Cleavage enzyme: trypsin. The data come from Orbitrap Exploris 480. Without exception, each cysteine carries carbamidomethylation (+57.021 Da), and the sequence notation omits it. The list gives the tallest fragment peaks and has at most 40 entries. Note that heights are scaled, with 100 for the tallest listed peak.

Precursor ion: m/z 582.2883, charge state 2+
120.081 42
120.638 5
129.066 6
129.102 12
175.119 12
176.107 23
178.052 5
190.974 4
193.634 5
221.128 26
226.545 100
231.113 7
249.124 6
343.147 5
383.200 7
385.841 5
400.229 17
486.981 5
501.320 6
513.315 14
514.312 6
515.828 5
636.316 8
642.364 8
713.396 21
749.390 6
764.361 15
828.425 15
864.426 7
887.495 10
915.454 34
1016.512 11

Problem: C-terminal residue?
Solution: Arginine, R.

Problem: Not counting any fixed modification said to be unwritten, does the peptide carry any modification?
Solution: No, there is none to report.

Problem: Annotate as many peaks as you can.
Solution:
175.12: y1
400.23: y3
513.32: y4
642.36: y5
713.40: y6
828.43: y7
915.45: y8
1016.51: y9
249.12: b2
383.20: y3-17
231.11: b2-18
221.13: a2
120.08: F immonium

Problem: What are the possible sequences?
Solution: FTSDAELPQR (confidence 99%)

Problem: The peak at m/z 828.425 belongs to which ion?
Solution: The identity of the m/z 828.425 peak is y7: the last 7 residues (DAELPQR), charge 1+.

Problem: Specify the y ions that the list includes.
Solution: y1, y3, y4, y5, y6, y7, y8 and y9.

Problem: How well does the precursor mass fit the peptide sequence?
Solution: Calculated m/z 582.2882 implies an error of +0.2 ppm.